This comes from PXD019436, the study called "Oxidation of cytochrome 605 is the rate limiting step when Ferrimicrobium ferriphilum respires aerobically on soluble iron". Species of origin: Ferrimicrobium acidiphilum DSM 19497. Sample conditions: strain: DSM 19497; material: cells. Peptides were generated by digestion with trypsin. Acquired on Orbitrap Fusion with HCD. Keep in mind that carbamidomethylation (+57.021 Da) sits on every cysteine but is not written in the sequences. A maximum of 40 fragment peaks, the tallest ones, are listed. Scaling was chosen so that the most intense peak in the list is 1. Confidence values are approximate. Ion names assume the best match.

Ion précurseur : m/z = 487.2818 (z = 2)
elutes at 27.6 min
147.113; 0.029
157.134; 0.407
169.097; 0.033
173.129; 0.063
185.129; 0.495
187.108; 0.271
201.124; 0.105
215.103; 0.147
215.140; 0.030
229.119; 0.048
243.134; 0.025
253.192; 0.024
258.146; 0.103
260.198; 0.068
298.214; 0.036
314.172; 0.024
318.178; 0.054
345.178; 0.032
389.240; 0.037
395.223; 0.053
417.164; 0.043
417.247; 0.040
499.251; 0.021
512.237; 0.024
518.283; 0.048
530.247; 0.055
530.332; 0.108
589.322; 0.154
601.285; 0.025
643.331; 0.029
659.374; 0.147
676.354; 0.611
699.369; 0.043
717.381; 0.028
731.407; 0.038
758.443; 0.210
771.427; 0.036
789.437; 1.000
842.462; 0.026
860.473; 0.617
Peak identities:
- y1, 147.113
- y2, 260.198
- y3, 389.240
- y4, 518.283
- y5, 589.322
- y6, 676.354
- y7, 789.437
- y7^2, 395.223
- y8, 860.473
- b2, 185.129
- b3, 298.214
- y7-18, 771.427
- y8-18, 842.462
- a2, 157.134
- int. LS-28, 173.129
- int. LS, 201.124
- int. EL-28, 215.140
- int. EL, 243.134
- int. SAEE, 417.164
ID: IALSAEELK (confidence 99%)
Intensity explained: 72%
Cleavages seen: 8 of 8
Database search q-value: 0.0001
Species: Ferrimicrobium acidiphilum
Measured neutral mass: 972.549 Da
Residues whose order the peaks leave open: none
Apparently also in the isolation window: DVVELVNGK/2 at m/z 486.77, with b2 215.103, b3 314.172, y3 318.178, y4 417.247, y5 530.332, y6 659.374, y7 758.443